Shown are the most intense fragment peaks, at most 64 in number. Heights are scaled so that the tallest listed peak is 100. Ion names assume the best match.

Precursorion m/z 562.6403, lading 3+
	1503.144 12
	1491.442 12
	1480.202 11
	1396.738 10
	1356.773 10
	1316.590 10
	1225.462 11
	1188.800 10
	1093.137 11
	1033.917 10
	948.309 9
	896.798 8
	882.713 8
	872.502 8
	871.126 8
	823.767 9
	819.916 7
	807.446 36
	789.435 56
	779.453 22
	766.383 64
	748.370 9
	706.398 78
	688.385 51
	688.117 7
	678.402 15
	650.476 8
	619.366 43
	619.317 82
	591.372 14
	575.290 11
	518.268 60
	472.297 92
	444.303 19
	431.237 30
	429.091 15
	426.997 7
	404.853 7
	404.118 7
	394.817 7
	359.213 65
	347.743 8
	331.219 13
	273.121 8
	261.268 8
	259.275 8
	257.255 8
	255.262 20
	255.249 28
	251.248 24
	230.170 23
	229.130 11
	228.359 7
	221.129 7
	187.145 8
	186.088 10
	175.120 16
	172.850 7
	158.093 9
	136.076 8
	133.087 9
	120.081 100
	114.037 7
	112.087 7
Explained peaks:
- Imm-F, 120.08
- b2, 472.30
- y6, 619.32
- b4, 706.40
- b1, 359.21
- y7, 766.38
- y5, 518.27
- b5-H2O, 789.44
- b4-H2O, 688.39
- b3, 619.37
- b5, 807.45
- y4, 431.24
- tag ion, 230.17
- a5, 779.45
- a2, 444.30
- y1, 175.12
- a4, 678.40
- a3, 591.37
- a1, 331.22
- y2-NH3, 229.13
- internal GQ, 186.09
- y7-H2O, 748.37
- y1-NH3, 158.09
- internal SGQ, 273.12
- Imm-R-NH3, 112.09
Matches:
* [TMT6plex]-ELFSTLFTSGQAR 99%
Elemental formula: C73[13C]4H121N18[15N]O23
Calculated mass: 1684.8987 Da
Explained intensity: 71%
Bond coverage: 10 of 12
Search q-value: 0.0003
Neutral mass: 1684.899 Da

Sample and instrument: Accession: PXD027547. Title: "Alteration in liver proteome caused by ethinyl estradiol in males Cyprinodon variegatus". The biological source of the sample is Cyprinodon variegatus. Experimental condition: run type: fraction series; material: liver; sex: male; TMT mix: 5 ethinyl estradiol 100 ng/L pools and 5 solvent control (DMSO) pools; time: 7 days exposure. The sample was digested using trypsin. MS used: LTQ Orbitrap Elite.